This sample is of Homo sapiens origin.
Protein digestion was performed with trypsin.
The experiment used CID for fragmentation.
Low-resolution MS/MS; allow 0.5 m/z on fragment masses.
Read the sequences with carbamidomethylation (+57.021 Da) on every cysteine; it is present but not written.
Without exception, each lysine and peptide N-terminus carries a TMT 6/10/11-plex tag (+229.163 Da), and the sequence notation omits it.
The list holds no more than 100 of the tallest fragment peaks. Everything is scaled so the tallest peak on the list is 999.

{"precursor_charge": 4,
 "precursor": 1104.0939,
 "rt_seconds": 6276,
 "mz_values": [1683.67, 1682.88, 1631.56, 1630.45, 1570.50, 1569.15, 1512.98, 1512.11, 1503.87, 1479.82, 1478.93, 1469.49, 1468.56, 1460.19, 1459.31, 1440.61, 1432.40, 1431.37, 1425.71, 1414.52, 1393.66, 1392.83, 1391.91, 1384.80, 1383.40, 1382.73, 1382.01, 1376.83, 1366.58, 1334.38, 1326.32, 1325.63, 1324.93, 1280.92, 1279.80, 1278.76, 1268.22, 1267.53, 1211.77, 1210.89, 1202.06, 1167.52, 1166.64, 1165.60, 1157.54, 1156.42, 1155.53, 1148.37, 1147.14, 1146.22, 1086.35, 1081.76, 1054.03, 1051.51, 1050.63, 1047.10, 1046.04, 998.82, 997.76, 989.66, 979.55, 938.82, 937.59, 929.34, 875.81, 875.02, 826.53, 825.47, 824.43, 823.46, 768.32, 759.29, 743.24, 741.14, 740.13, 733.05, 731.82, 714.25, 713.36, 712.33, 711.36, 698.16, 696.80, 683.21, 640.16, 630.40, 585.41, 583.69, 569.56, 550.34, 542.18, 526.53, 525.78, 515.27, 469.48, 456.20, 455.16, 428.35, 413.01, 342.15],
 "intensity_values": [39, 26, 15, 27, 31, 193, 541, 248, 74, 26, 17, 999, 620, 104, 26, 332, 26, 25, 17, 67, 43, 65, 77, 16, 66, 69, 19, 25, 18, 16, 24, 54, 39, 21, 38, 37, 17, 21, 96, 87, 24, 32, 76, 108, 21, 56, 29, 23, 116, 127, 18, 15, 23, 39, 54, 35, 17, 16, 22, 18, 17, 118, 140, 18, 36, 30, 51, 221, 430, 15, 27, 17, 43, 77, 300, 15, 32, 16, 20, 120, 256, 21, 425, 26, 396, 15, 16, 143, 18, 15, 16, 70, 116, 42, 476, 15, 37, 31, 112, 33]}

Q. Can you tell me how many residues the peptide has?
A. 38 residues.

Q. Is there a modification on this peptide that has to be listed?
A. No reportable modification.

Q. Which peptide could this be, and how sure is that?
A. VVSPVLILDLISGDDDLEAQEDVTLEHLPESVLQDVIR (0.99)

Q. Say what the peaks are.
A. 413.01 -> b6^2 or y7-H2O^2, 428.35 -> b2, 469.48 -> b7^2, 515.27 -> b3, 525.78 -> b8^2, 640.16 -> b10^2, 711.36 -> b5, 712.33 -> b5+i, 740.13 -> b12^2, 743.24 -> y6, 824.43 -> b6, 825.47 -> b6+i, 875.02 -> y15^2, 937.59 -> b7, 1050.63 -> b8, 1051.51 -> b8+i, 1146.22 -> y20^2, 1155.53 -> y10, 1165.60 -> b9, 1166.64 -> b9+i, 1210.89 -> y21^2, 1278.76 -> b10, 1391.91 -> b11, 1392.83 -> b11+i, 1440.61 -> b25^2, 1468.56 -> y26^2, 1512.11 -> y27^2

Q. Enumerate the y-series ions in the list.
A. y6, y10, y15, y20, y21, y26 and y27.

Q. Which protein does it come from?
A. Exocyst complex component 7 (EXOC7, Q9UPT5), residues 164 to 201.

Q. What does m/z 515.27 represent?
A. What appears at m/z 515.27 is b3, namely the first 3 residues (VVS), charge 1+.